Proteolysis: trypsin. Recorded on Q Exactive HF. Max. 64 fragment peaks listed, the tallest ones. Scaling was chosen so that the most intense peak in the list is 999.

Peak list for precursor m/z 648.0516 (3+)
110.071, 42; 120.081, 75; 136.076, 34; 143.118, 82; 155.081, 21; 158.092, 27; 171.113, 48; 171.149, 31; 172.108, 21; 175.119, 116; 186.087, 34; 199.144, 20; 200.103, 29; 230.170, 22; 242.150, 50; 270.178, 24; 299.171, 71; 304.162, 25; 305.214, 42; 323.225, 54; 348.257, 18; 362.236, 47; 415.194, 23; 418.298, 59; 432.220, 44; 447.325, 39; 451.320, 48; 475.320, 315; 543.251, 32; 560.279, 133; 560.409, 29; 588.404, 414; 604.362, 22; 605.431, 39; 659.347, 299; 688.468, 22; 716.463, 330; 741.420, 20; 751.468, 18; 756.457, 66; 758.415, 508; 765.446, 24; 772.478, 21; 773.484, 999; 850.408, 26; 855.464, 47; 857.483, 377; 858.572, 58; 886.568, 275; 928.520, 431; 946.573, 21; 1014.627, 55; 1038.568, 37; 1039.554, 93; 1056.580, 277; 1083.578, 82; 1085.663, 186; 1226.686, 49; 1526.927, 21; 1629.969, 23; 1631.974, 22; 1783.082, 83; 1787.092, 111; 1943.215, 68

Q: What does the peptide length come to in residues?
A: Its length is 15 residues.

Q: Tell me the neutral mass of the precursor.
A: A neutral mass of 1941.133 Da follows from (m/z − 1.00728) × 3.

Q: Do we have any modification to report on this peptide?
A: Yes, report a TMTpro tag on the N-terminus.

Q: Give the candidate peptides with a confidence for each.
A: (+304.21)-GLLQGLQAVVVQQER 99%

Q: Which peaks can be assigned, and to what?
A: b(5) 773.484, y(6) 758.415, y(8) 928.520, b(3) 588.404, y(7) 857.483, b(4) 716.463, b(2) 475.320, y(5) 659.347, y(9) 1056.580, b(6) 886.568, b(8) 1085.663, y(4) 560.279, y(1) 175.119, y(9)-NH3 1039.554, int. GL-CO 143.118, int. LQG 299.171, b(5)-NH3 756.457, a(6) 858.572, b(7) 1014.627, int. LQ 242.150, y(11) 1226.686, int. GL 171.113, b(1) 362.236, y(3) 432.220, whole tag 305.214, a(2) 447.325, y(9)-H2O 1038.568, int. QG 186.087, y(4)-NH3 543.251, int. VV-CO 171.149, int. QA 200.103, a(3) 560.409, y(1)-NH3 158.092, y(2) 304.162, y(3)-NH3 415.194, a(4) 688.468, int. QA-CO 172.108, int. VV 199.144

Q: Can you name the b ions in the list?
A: b1, b2, b3, b4, b5, b6, b7 and b8.